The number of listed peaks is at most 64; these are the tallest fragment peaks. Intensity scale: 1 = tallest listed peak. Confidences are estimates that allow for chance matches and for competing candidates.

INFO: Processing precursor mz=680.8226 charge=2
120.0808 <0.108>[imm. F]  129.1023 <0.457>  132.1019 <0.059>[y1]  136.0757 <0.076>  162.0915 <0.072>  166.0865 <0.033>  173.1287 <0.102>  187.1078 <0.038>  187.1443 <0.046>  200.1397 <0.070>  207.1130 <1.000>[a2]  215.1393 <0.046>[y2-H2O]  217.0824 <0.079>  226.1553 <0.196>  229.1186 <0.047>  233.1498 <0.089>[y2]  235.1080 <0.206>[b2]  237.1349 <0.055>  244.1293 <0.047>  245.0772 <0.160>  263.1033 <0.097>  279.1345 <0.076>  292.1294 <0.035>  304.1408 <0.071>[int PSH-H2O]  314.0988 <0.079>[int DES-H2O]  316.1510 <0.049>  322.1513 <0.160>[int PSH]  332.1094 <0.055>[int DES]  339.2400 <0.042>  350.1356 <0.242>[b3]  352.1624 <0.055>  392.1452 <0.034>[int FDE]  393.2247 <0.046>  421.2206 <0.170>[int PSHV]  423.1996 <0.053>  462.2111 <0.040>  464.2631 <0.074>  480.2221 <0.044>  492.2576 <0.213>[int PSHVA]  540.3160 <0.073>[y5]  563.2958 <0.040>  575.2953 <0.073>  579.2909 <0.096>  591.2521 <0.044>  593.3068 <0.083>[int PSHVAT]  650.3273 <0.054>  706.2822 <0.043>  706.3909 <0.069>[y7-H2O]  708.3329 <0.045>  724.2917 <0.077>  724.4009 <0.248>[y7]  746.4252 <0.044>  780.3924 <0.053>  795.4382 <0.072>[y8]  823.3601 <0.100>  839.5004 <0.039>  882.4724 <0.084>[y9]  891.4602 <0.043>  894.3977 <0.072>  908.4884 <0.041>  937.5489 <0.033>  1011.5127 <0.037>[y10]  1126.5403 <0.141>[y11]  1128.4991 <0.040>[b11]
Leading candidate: SFDESAPSHVATL (99%)
Mods: none
Calculated monoisotopic mass: 1359.6307 Da
Precursor mass error: -0.0 ppm
Intensity explained: 53%
Bonds covered: 8 of 12
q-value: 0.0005
Organism: Caenorhabditis elegans
Measured neutral mass: 1359.631 Da
Order not fixed by the main ion series: S1-F2, P7-S8, H9-A11

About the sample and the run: Taxon: Caenorhabditis elegans. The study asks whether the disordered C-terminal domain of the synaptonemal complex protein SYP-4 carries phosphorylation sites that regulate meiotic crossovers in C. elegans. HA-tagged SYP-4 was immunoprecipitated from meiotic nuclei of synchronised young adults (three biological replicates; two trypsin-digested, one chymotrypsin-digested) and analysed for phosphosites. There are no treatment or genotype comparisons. The sample: strain: syp-4::ha(ie29); gfp::cosa-1(meIs8); genotype: HA-tagged SYP-4, GFP-tagged COSA-1; material: meiotic nuclei from germline; time: young adult (48 hours after L1); medium: peptone-enriched nematode growth medium with E. coli OP50; treatment: bait: anti-HA antibody (SYP-4::HA); extract: anti-HA immunoprecipitation, in-gel digestion. The proteins underwent chymotrypsin digestion.